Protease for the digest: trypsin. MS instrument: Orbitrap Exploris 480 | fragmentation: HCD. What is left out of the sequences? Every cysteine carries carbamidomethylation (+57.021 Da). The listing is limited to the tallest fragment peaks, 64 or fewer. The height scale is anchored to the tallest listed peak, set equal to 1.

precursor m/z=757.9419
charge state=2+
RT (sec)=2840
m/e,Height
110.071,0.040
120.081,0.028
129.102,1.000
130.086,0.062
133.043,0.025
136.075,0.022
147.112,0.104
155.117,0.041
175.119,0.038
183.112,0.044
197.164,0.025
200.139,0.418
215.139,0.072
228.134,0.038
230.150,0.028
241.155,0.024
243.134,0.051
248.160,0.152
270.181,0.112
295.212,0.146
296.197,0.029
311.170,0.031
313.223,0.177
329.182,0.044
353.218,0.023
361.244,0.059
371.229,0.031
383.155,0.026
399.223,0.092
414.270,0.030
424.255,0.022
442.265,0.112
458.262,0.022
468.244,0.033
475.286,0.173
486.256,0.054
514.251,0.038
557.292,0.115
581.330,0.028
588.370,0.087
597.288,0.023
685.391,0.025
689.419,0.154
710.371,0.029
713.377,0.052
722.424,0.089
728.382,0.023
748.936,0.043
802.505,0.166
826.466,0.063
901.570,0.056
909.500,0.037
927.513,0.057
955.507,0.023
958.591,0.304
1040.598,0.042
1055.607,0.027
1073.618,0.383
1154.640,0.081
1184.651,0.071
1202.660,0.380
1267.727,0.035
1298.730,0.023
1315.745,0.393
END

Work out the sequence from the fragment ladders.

Precursor m/z 757.9419, charge 2+, neutral mass 1513.869 Da.

Series: y; read from: C-terminus; start: water plus a proton (19.018):
y1 147.112: +128.094 = K
y2 248.160: +101.048 = T
y3 361.244: +113.084 = L/I
y4 475.286: +114.042 = N
y5 588.370: +113.084 = L/I
y6 689.419: +101.049 = T
y7 802.505: +113.086 = L/I
y8 901.570: +99.065 = V
y9 958.591: +57.021 = G
y10 1073.618: +115.027 = a gap consistent with D
y11 1202.660: +129.042 = E
y12 1315.745: +113.085 = L/I
From the last y ion to the intact peptide (MH+): 199.13 = a gap that could be A + K

The b series is read from the N-terminus and starts from a proton (1.007):
b2 200.139: +199.132 = a gap that could be A + K
b3 313.223: +113.084 = L/I
b4 442.265: +129.042 = E
b5 557.292: +115.027 = a gap consistent with D
b ion 713.377: +156.085 = a gap that could be R, or G + V
b ion 826.466: +113.089 = L/I
b ion 927.513: +101.047 = T
b ion 1040.598: +113.085 = L/I
b ion 1154.640: +114.042 = N
b ion 1267.727: +113.087 = L/I
The gap from the last b ion to the whole peptide (MH+, less water) is 229.14, which corresponds to a gap that could be K + T

These singly charged ions give only part of the sequence: <gap 199.132>LE<gap 115.027>GVLTLNLTK. Read L as L or I.

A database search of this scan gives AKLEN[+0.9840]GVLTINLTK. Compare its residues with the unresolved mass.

Gap 199.132 -> AK (199.132)
Gap 115.027 -> N[+0.9840] (115.027)
The whole peptide comes to 1513.872 Da, against 1513.869 measured.

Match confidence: very high, 99%
Peak labels: 147.112 y1; 248.160 y2; 361.244 y3; 475.286 y4; 588.370 y5; 689.419 y6; 802.505 y7; 901.570 y8; 958.591 y9; 1073.618 y10; 1202.660 y11; 1315.745 y12; 722.424 y13++; 200.139 b2; 313.223 b3; 442.265 b4; 557.292 b5; 713.377 b7; 826.466 b8; 927.513 b9; 1040.598 b10; 1154.640 b11; 1267.727 b12; 129.102 y1-H2O; 130.086 y1-NH3; 230.150 y2-H2O; 458.262 y4-NH3; 1055.607 y10-H2O; 1184.651 y11-H2O; 1298.730 y12-NH3; 183.112 b2-NH3; 295.212 b3-H2O; 296.197 b3-NH3; 424.255 b4-H2O; 597.288 b6-NH3; 909.500 b9-H2O; 414.270 a4; 685.391 a7; 748.936 precursor-H2O++; 215.139 internal LT; 228.134 internal IN; 243.134 internal LE; 270.181 internal GVL; 311.170 internal TIN-H2O; 329.182 internal TIN; 353.218 internal KLE-H2O; 371.229 internal KLE; 486.256 internal KLEN[+0.9840]